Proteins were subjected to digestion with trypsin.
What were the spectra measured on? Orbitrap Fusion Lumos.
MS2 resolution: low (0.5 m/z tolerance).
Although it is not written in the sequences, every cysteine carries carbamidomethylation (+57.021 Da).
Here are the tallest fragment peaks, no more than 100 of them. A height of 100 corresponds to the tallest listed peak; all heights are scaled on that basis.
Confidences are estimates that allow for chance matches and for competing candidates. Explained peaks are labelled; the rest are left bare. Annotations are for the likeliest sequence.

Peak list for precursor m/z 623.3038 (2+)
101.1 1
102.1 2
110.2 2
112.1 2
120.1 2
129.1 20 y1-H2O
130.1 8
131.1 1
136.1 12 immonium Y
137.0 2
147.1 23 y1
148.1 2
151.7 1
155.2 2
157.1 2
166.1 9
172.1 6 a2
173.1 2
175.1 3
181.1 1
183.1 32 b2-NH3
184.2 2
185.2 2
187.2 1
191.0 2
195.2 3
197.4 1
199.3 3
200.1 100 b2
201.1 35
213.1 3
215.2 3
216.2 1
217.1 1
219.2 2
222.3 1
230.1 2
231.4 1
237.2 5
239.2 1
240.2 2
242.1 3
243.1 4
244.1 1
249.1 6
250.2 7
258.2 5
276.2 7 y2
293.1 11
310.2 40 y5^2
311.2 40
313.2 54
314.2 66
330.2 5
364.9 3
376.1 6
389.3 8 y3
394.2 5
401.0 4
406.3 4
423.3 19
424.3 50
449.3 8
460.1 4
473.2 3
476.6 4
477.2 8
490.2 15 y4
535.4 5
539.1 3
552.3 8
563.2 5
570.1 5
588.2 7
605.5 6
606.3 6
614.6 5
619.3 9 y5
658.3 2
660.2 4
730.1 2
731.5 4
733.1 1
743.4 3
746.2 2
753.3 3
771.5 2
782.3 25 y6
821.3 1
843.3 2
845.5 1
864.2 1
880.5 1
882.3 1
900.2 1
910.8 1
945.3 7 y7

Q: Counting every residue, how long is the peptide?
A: 10 residues long.

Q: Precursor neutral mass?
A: 1244.593 Da, where the mass equals 2 times (m/z − 1.00728).

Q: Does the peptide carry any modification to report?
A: No, none.

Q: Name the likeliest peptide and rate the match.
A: AQTYYETLEK, near certain, 99%

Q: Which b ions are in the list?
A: b2.

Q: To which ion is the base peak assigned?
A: Ion: b2. m/z: 200.1. Corresponds to the first 2 residues (AQ), charge 1+.

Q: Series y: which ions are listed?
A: y1, y2, y3, y4, y5, y6 and y7.